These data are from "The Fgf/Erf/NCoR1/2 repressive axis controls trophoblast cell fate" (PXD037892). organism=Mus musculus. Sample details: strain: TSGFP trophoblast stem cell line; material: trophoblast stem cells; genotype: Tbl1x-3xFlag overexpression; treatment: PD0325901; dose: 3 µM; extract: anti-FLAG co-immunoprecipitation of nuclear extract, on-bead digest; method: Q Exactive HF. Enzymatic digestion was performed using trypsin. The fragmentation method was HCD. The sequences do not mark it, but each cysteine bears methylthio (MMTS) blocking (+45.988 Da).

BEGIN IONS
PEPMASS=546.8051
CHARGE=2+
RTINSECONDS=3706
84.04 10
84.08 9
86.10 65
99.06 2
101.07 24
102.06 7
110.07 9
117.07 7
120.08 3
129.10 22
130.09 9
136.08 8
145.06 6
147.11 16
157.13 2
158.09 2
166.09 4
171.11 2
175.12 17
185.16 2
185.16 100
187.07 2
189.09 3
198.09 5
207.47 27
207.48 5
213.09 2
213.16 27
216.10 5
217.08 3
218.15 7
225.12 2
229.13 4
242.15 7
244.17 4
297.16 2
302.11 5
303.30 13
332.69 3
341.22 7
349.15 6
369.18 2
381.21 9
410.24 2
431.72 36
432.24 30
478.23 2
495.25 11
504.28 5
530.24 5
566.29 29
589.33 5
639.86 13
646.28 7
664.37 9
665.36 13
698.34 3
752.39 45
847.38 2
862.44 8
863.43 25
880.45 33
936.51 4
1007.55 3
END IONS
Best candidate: VIQSVANYAK
Match confidence: 99%
Mods: none
Chemical formula: C49H81N13O15
Theoretical neutral mass: 1091.5975 Da
Error: -1.7 ppm
Matched intensity: 71%
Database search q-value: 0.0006
From protein: Cyclin-G-associated kinase (Gak, Q99KY4)
Precursor neutral mass: 1091.596 Da
Marked peaks: [(185.16, "a2+"), (86.10, "L/I immonium"), (752.39, "y7+"), (431.72, "y8-H2O++"), (880.45, "y8+"), (566.29, "y5+"), (213.16, "b2+"), (863.43, "y8-NH3+"), (101.07, "Q immonium"), (129.10, "y1-H2O+"), (147.11, "y1+"), (665.36, "y6+"), (495.25, "y4+"), (84.04, "Q-NH3 immonium"), (84.08, "K-NH3 immonium"), (381.21, "y3+"), (130.09, "y1-NH3+"), (862.44, "y8-H2O+"), (136.08, "Y immonium"), (341.22, "b3+"), (218.15, "y2+"), (242.15, "IQ internal"), (349.15, "ANY internal"), (216.10, "QS internal"), (198.09, "QS-H2O internal"), (410.24, "b4-H2O+"), (171.11, "VA internal"), (478.23, "y4-NH3+")]